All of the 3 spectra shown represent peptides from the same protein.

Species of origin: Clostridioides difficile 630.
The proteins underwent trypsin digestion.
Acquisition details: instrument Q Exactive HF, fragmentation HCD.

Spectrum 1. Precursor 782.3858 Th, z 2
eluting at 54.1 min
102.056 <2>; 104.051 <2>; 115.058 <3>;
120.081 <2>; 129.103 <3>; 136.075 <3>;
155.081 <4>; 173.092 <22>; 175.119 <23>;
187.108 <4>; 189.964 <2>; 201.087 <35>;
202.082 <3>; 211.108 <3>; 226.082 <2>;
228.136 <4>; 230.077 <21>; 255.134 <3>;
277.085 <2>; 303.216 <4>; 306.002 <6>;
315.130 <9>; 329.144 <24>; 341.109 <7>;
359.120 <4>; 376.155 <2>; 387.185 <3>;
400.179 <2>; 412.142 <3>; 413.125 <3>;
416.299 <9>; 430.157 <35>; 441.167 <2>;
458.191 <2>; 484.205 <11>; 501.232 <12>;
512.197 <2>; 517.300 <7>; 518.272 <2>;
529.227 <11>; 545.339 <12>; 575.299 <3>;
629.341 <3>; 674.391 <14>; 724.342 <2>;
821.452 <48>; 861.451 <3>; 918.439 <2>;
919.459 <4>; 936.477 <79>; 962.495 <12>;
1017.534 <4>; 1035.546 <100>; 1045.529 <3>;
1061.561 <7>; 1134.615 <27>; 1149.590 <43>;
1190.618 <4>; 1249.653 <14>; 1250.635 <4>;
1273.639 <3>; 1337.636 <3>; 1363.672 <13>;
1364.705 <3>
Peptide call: AENDVVDFEELKR
Reliability: high, 99%
Other possibilities: none in contention
Labelled peaks:
102.056 <2> = immonium E; 104.051 <2> = none; 115.058 <3> = none;
120.081 <2> = immonium F; 129.103 <3> = none; 136.075 <3> = none;
155.081 <4> = none; 173.092 <22> = a2; 175.119 <23> = y1;
187.108 <4> = none; 189.964 <2> = none; 201.087 <35> = b2;
202.082 <3> = internal ND-CO; 211.108 <3> = none; 226.082 <2> = none;
228.136 <4> = none; 230.077 <21> = internal ND; 255.134 <3> = none;
277.085 <2> = none; 303.216 <4> = y2; 306.002 <6> = none;
315.130 <9> = b3; 329.144 <24> = internal NDV; 341.109 <7> = internal END-H2O;
359.120 <4> = internal END; 376.155 <2> = none; 387.185 <3> = none;
400.179 <2> = none; 412.142 <3> = b4-H2O; 413.125 <3> = b4-NH3;
416.299 <9> = y3; 430.157 <35> = b4; 441.167 <2> = none;
458.191 <2> = internal ENDV; 484.205 <11> = none; 501.232 <12> = a5;
512.197 <2> = b5-NH3; 517.300 <7> = none; 518.272 <2> = y8++;
529.227 <11> = b5; 545.339 <12> = y4; 575.299 <3> = none;
629.341 <3> = none; 674.391 <14> = y5; 724.342 <2> = none;
821.452 <48> = y6; 861.451 <3> = none; 918.439 <2> = none;
919.459 <4> = y7-NH3; 936.477 <79> = y7; 962.495 <12> = none;
1017.534 <4> = y8-H2O; 1035.546 <100> = y8; 1045.529 <3> = none;
1061.561 <7> = none; 1134.615 <27> = y9; 1149.590 <43> = none;
1190.618 <4> = none; 1249.653 <14> = y10; 1250.635 <4> = none;
1273.639 <3> = none; 1337.636 <3> = none; 1363.672 <13> = y11;
1364.705 <3> = none

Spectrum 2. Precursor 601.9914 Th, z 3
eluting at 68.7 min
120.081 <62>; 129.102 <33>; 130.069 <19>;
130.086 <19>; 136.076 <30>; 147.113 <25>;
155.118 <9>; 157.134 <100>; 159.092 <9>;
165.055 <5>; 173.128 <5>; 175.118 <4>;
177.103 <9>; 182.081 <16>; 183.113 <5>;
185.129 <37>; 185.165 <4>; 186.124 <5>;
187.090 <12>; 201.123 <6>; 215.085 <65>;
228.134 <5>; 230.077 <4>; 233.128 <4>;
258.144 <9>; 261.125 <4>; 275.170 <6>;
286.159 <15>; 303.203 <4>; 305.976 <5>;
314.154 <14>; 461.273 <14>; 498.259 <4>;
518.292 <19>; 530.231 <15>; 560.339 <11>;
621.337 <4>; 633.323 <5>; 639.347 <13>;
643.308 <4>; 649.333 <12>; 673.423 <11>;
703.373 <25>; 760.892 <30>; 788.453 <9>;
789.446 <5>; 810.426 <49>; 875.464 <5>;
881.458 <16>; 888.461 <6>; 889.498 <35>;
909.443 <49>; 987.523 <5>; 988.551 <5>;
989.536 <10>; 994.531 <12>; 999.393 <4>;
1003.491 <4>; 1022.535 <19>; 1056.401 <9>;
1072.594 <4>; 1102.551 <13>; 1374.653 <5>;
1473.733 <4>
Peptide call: AIVDINREFLDTNGVK
Reliability: high, 99%
Other possibilities: none in contention
Labelled peaks:
120.081 <62> = immonium F; 129.102 <33> = y1-H2O; 130.069 <19> = none;
130.086 <19> = y1-NH3; 136.076 <30> = none; 147.113 <25> = y1;
155.118 <9> = none; 157.134 <100> = a2; 159.092 <9> = none;
165.055 <5> = none; 173.128 <5> = none; 175.118 <4> = none;
177.103 <9> = none; 182.081 <16> = none; 183.113 <5> = none;
185.129 <37> = b2; 185.165 <4> = none; 186.124 <5> = none;
187.090 <12> = none; 201.123 <6> = none; 215.085 <65> = none;
228.134 <5> = internal IN; 230.077 <4> = none; 233.128 <4> = none;
258.144 <9> = none; 261.125 <4> = none; 275.170 <6> = none;
286.159 <15> = none; 303.203 <4> = y3; 305.976 <5> = none;
314.154 <14> = none; 461.273 <14> = none; 498.259 <4> = none;
518.292 <19> = y5; 530.231 <15> = none; 560.339 <11> = none;
621.337 <4> = none; 633.323 <5> = y6; 639.347 <13> = none;
643.308 <4> = none; 649.333 <12> = none; 673.423 <11> = none;
703.373 <25> = y12++; 760.892 <30> = y13++; 788.453 <9> = none;
789.446 <5> = none; 810.426 <49> = y14++; 875.464 <5> = y8-H2O;
881.458 <16> = none; 888.461 <6> = none; 889.498 <35> = none;
909.443 <49> = none; 987.523 <5> = none; 988.551 <5> = none;
989.536 <10> = none; 994.531 <12> = none; 999.393 <4> = none;
1003.491 <4> = none; 1022.535 <19> = none; 1056.401 <9> = none;
1072.594 <4> = none; 1102.551 <13> = none; 1374.653 <5> = none;
1473.733 <4> = none

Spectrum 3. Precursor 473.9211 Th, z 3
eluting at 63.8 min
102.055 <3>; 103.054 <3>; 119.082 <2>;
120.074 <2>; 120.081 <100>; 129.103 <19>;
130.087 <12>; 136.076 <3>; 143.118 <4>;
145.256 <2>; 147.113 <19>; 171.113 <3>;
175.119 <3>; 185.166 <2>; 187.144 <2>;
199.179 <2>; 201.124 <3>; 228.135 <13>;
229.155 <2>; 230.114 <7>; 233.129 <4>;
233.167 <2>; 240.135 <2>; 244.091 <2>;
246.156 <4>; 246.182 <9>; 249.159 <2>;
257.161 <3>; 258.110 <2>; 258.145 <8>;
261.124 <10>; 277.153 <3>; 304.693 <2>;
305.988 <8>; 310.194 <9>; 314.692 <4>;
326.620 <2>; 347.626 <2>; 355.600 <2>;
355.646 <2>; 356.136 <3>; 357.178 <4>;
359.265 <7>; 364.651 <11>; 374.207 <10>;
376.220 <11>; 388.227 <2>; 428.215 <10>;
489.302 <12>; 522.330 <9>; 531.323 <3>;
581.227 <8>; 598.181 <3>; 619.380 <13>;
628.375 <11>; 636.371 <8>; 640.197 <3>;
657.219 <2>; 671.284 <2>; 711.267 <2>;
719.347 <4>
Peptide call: VQEAINEFLTQK
Reliability: high, 99%
Other possibilities: none in contention
Labelled peaks:
102.055 <3> = immonium E; 103.054 <3> = none; 119.082 <2> = none;
120.074 <2> = none; 120.081 <100> = immonium F; 129.103 <19> = y1-H2O;
130.087 <12> = y1-NH3; 136.076 <3> = none; 143.118 <4> = none;
145.256 <2> = none; 147.113 <19> = y1; 171.113 <3> = none;
175.119 <3> = none; 185.166 <2> = none; 187.144 <2> = none;
199.179 <2> = none; 201.124 <3> = none; 228.135 <13> = b2;
229.155 <2> = none; 230.114 <7> = internal TQ; 233.129 <4> = none;
233.167 <2> = none; 240.135 <2> = none; 244.091 <2> = internal NE;
246.156 <4> = none; 246.182 <9> = none; 249.159 <2> = none;
257.161 <3> = y2-H2O; 258.110 <2> = internal QE; 258.145 <8> = y2-NH3;
261.124 <10> = none; 277.153 <3> = none; 304.693 <2> = none;
305.988 <8> = none; 310.194 <9> = none; 314.692 <4> = none;
326.620 <2> = none; 347.626 <2> = none; 355.600 <2> = none;
355.646 <2> = none; 356.136 <3> = none; 357.178 <4> = b3;
359.265 <7> = none; 364.651 <11> = none; 374.207 <10> = y6-H2O++;
376.220 <11> = y3; 388.227 <2> = none; 428.215 <10> = b4;
489.302 <12> = y4; 522.330 <9> = none; 531.323 <3> = none;
581.227 <8> = none; 598.181 <3> = none; 619.380 <13> = none;
628.375 <11> = none; 636.371 <8> = y5; 640.197 <3> = none;
657.219 <2> = none; 671.284 <2> = none; 711.267 <2> = none;
719.347 <4> = none

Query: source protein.
Phosphoribosylformylglycinamidine synthase (purL, Q18CW3).

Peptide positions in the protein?
AIVDINREFLDTNGVK (604-619), AENDVVDFEELKR (845-857), VQEAINEFLTQK (1090-1101).

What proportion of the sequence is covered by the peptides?
Coverage: 41 of 1268 residues, 3%.